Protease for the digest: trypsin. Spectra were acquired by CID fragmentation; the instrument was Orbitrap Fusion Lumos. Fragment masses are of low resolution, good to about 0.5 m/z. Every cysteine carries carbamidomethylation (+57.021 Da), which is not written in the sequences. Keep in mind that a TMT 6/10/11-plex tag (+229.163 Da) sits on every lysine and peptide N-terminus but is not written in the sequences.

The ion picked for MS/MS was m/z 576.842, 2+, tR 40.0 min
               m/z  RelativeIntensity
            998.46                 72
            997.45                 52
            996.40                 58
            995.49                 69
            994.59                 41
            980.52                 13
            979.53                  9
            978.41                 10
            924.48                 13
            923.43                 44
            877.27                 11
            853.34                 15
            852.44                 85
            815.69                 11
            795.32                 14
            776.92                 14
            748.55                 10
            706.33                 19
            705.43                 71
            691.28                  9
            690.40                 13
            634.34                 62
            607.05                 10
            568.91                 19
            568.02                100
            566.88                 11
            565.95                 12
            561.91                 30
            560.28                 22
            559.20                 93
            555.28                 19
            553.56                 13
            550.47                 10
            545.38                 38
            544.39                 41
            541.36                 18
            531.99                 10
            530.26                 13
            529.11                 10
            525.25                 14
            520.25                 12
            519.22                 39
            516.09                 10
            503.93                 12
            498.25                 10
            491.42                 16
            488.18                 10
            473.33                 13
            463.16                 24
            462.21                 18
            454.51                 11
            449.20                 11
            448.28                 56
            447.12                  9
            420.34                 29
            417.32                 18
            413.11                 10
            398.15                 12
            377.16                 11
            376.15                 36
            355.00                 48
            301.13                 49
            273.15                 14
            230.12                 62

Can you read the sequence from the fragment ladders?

The uncharged mass of the precursor at m/z 576.842 (2+) is 1151.669 Da.

Beginning at water plus a proton (19.018), read the y ions from the C-terminus:
y1 376.15: +357.13 = K(+229.16)
y2 463.16: +87.01 = S
y4 634.34: +171.18 = a gap that could be G + N
y5 705.43: +71.09 = A
y6 852.44: +147.01 = F
Going from the last y ion to the whole peptide (MH+): 300.24 = A with the terminal +229.16

b series, N-terminal end first, starting from the mass of a proton (1.007):
b1 301.13: +300.12 = A with the terminal +229.16
b2 448.28: +147.15 = F
b3 519.22: +70.94 = A
b5 690.40: +171.18 = a gap that could be G + N
From the last b ion to the whole peptide (MH+, less water): 444.27 = a gap that could be K(+229.16) + S

The steps fix AFA{171.18}SK, where a mass stands for residues that they leave open.

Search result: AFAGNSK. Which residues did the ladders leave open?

GN weighs 171.064, for the gap of 171.18.
Calculated mass 1151.670 Da; observed 1151.669 Da.

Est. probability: 90%
Annotated peaks: 273.15 is a1, 301.13 is b1, 376.15 is y1, 377.16 is y1 13C, 448.28 is b2, 449.20 is b2 13C, 463.16 is y2, 519.22 is b3, 520.25 is b3 13C, 568.02 is p-H2O++, 634.34 is y4, 690.40 is b5, 705.43 is y5, 706.33 is y5 13C, 852.44 is y6, 853.34 is y6 13C